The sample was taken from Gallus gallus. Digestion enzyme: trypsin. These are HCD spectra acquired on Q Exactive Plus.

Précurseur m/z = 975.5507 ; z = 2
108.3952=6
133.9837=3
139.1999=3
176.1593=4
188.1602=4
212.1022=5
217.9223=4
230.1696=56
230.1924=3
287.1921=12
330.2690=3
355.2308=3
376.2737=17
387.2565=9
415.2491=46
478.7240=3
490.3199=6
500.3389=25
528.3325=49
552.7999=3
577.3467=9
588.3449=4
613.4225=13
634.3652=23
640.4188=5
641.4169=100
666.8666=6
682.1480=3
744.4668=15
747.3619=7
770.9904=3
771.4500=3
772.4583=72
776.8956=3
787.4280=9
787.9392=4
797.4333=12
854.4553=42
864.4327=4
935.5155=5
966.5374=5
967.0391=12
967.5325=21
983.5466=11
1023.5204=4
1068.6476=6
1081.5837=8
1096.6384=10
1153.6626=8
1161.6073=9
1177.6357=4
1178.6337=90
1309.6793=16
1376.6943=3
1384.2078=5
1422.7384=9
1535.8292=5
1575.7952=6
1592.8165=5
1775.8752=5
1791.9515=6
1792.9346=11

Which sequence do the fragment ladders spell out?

At charge 2+, a precursor m/z of 975.5507 gives a neutral mass of 1949.087 Da.

y series, C-terminal end first, starting from the mass of water plus a proton (19.018):
y1 376.2737: +357.2559 = K(+229.16)
y2 490.3199: +114.0462 = N
y3 577.3467: +87.0268 = S
y4 634.3652: +57.0185 = G
y5 797.4333: +163.0681 = Y
y6 854.4553: +57.0220 = G
y7 967.5325: +113.0772 = L/I
y8 1081.5837: +114.0512 = N
y9 1178.6337: +97.0500 = P
y10 1309.6793: +131.0456 = M
y12 1535.8292: +226.1499 = tentatively L/I + L/I
Subtracting the last y ion from MH+: 414.26 = residues left unassigned

The b series is read from the N-terminus and starts from a proton (1.007):
b1 287.1921: +286.1848 = G with the terminal +229.16
b2 415.2491: +128.0570 = Q
b3 528.3325: +113.0834 = L/I
b4 641.4169: +113.0844 = L/I
b5 772.4583: +131.0414 = M
b7 983.5466: +211.0883 = tentatively N + P, order unknown
b8 1096.6384: +113.0918 = L/I
b9 1153.6626: +57.0242 = G

The sequence assigned to this spectrum is [TMT6plex]-GQILMPNIGYGSNK[TMT6plex], and its computed mass is 1949.081 Da. The ladders do not distinguish L from I.

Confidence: very high, 99%
Peak assignments: 212.1022 (PN internal), 230.1696 (intact tag), 287.1921 (b1), 355.2308 (QIL internal), 376.2737 (y1), 387.2565 (a2), 415.2491 (b2), 490.3199 (y2), 500.3389 (a3), 528.3325 (b3), 577.3467 (y3), 613.4225 (a4), 634.3652 (y4), 641.4169 (b4), 744.4668 (a5), 772.4583 (b5), 797.4333 (y5), 854.4553 (y6), 966.5374 (precursor-H2O++), 967.0391 (precursor-NH3++), 967.5325 (y7), 983.5466 (b7), 1068.6476 (a8), 1081.5837 (y8), 1096.6384 (b8), 1153.6626 (b9), 1161.6073 (y9-NH3), 1178.6337 (y9), 1309.6793 (y10), 1422.7384 (y11), 1535.8292 (y12)